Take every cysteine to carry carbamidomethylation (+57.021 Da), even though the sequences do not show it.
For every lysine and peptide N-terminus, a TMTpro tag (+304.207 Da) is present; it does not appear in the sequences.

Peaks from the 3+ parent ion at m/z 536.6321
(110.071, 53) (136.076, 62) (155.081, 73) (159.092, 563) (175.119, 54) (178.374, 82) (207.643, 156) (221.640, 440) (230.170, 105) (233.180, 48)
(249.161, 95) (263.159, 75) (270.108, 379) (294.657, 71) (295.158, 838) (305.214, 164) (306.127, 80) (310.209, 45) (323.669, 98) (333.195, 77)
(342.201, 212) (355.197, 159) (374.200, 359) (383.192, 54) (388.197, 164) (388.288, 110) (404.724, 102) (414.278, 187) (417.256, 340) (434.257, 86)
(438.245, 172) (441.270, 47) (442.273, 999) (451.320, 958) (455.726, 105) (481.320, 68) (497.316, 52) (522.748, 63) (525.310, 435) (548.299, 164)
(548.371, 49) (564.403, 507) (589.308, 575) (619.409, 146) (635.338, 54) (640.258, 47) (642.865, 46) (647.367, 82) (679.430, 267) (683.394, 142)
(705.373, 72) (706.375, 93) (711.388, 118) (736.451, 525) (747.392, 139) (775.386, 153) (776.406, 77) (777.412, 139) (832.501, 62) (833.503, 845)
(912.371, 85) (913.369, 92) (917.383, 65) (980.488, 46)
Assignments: 451.320: y1 +K, 564.403: y2 +I, 679.430: y3 +D, 736.451: y4 +G, 833.503: y5 +P, 417.256: y5 2+, 442.273: b1 +H, 221.640: b1 2+, 589.308: b2 +M[Oxidation], 295.158: b2 2+, 775.386: b3 +W, 388.197: b3 2+, 522.748: b6 2+ +PGD, 525.310: b2-CH4SO, 711.388: b3-CH4SO, 980.488: b6-CH4SO, 414.278: a1, 747.392: a3, 155.081: int. PG, 270.108: int. PGD, 383.192: int. PGDI, 110.071: immonium H, 159.092: immonium W, 305.214: intact tag
Possible peptides:
1. HM[Oxidation]WPGDIK | 0.99
Calculated mass: 1606.8787 Da
Intensity explained: 69%
Neutral mass: 1606.874 Da

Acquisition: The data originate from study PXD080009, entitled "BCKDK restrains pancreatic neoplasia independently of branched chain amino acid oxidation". Species: Mus musculus. The protein sample was treated with trypsin for digestion. MS2 spectra: HCD, acquired on Orbitrap Fusion Lumos.